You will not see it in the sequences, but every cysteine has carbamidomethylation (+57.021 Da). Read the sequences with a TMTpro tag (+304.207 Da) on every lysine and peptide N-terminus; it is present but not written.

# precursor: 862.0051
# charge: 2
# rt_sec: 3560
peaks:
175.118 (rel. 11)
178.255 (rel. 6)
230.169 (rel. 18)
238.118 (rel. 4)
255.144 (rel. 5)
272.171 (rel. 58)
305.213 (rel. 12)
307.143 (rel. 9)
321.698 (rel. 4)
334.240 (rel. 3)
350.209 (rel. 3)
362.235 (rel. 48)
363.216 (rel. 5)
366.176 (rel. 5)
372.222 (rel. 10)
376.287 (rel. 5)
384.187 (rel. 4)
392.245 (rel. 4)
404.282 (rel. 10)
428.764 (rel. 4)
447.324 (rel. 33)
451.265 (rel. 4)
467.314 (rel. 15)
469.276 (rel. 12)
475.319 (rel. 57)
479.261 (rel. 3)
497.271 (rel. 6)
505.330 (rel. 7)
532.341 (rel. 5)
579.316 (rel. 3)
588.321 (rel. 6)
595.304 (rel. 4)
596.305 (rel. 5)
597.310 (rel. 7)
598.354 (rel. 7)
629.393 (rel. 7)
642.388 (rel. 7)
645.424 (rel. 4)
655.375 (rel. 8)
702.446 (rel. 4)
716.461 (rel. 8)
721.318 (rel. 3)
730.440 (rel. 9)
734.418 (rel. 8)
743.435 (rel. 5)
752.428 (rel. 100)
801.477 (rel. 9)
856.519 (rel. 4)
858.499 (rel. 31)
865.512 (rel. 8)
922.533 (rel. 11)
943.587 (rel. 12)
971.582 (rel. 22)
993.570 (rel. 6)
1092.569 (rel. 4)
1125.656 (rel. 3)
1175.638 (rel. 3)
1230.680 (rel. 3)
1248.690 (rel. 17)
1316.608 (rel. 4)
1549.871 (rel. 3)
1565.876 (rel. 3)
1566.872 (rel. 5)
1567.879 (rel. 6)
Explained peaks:
* 752.428 = y4
* 475.319 = b2
* 362.235 = b1
* 447.324 = a2
* 858.499 = b7
* 971.582 = b8
* 1248.690 = y10
* 305.213 = intact tag
* 943.587 = a8
* 922.533 = y6
* 801.477 = b6
* 730.440 = b5
* 734.418 = y4-H2O
* 865.512 = y5
* 655.375 = y3
* 629.393 = b4
* 598.354 = y2
* 993.570 = y7
* 497.271 = int PGTAGL
* 384.187 = int PGTAG
* 702.446 = a5
* 1125.656 = b10
* 334.240 = a1
* 1230.680 = y10-H2O
Best hit: GLPGTAGLPGM[Oxidation]K
Match confidence: 99%
Modifications: oxidation on M11
Chemical formula: C64[13C]14H133N15[15N]4O21S
Calculated monoisotopic mass: 1721.9995 Da
Precursor mass error: -2.2 ppm
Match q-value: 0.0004
Order taken from the database: P3-G4, M11-K12

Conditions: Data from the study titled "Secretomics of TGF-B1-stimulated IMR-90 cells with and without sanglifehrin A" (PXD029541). Taxon: Homo sapiens. Conditions of this sample: strain: IMR-90; material: lung fibroblast culture supernatant (secretome); method: TMT multiplexed, Orbitrap Fusion Lumos; extract: tryptic peptides. Digest: trypsin.